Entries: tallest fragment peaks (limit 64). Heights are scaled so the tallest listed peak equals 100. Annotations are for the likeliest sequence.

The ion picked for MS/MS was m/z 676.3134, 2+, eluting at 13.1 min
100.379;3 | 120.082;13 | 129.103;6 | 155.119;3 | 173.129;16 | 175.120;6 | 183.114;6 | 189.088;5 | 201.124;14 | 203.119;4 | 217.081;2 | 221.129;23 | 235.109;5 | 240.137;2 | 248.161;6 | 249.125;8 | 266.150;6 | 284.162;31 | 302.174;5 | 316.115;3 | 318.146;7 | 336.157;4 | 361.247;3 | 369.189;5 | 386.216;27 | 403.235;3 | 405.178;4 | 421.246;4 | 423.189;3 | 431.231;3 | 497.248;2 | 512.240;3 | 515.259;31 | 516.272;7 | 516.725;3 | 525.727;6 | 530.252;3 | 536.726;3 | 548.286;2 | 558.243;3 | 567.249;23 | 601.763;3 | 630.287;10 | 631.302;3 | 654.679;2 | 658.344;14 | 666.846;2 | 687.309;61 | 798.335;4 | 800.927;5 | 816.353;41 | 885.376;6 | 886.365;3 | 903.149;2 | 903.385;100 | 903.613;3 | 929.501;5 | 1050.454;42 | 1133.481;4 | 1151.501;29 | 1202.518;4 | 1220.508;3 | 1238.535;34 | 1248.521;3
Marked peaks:
| m/z | ion |
|---|---|
| 120.082 | imm(F) |
| 173.129 | a2 |
| 175.120 | y1 |
| 183.114 | b2-H2O |
| 189.088 | int. ST |
| 201.124 | b2 |
| 217.081 | int. SE |
| 221.129 | int. TF-CO |
| 235.109 | int. FS |
| 249.125 | int. TF |
| 284.162 | b3-H2O |
| 302.174 | b3 |
| 318.146 | int. STF-H2O |
| 336.157 | int. STF |
| 369.189 | y3-NH3 |
| 386.216 | y3 |
| 423.189 | int. STFS |
| 431.231 | b4-H2O |
| 497.248 | y4-H2O |
| 515.259 | y4 |
| 516.725 | y9-H2O++ |
| 525.727 | y9++ |
| 567.249 | y10-H2O++ |
| 630.287 | y5 |
| 687.309 | y6 |
| 798.335 | y7-H2O |
| 816.353 | y7 |
| 885.376 | y8-H2O |
| 886.365 | y8-NH3 |
| 903.385 | y8 |
| 1050.454 | y9 |
| 1133.481 | y10-H2O |
| 1151.501 | y10 |
| 1238.535 | y11 |
Peptide candidates: {"ISTFSEGDEPNR": 0.99}
Mods: none
Chemical formula: C56H86N16O23
Mass error: +5.2 ppm
Intensity explained: 83%
Neutral mass: 1350.612 Da
Order not shown by the fragments: P10-N11

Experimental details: Origin (species): Acididesulfobacillus acetoxydans. Experimental condition: strain: DSM 29876; material: cells; medium: anoxic basal medium with glycerol and yeast extract; time: mid-exponential phase; treatment: sulfate as electron acceptor (20 mM sulfate). Enzymatic digestion was performed using trypsin. The peptide ions were fragmented by HCD; the mass spectrometer was Orbitrap Exploris 480.